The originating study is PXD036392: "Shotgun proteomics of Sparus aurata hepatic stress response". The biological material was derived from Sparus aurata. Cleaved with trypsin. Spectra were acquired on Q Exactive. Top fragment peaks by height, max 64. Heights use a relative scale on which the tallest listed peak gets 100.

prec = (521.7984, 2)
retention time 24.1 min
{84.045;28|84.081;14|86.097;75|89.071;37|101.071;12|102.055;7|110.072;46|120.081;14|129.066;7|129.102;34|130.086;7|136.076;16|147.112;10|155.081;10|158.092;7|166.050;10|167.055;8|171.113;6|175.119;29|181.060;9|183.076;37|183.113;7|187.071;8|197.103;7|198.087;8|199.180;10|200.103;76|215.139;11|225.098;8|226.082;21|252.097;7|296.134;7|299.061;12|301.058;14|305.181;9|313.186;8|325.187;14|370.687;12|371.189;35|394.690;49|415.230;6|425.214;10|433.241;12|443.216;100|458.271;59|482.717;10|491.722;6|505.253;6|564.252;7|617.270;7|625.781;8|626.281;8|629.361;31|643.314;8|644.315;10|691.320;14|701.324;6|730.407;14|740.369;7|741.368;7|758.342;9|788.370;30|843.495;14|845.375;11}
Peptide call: AQLTPVQSAK
Assignment confidence: almost certain, 99%
Modifications: none
Formula: C45H79N13O15
Calculated mass: 1041.5819 Da
Mass error: +0.4 ppm
Matched intensity: 35%
Bonds covered: 6 of 9
Source protein: Coronin (CORO7, A0A671Y994)
Location: 202-211
Observed mass: 1041.582 Da
Matched peaks: 84.05 = Q-NH3 immonium; 84.08 = K-NH3 immonium; 86.10 = L/I immonium; 101.07 = Q immonium; 129.10 = y1-H2O; 130.09 = y1-NH3; 147.11 = y1; 183.08 = b2-NH3; 200.10 = b2; 305.18 = y3; 313.19 = b3; 325.19 = internal PVQ; 415.23 = y4-H2O; 433.24 = y4; 629.36 = y6; 730.41 = y7; 843.50 = y8
Looks chimeric with: QNAPGNHSGFEYSR/3 at m/z 521.90, with 175.12 = y1; 425.21 = y3; 701.32 = y5; 758.34 = y6; 845.38 = y7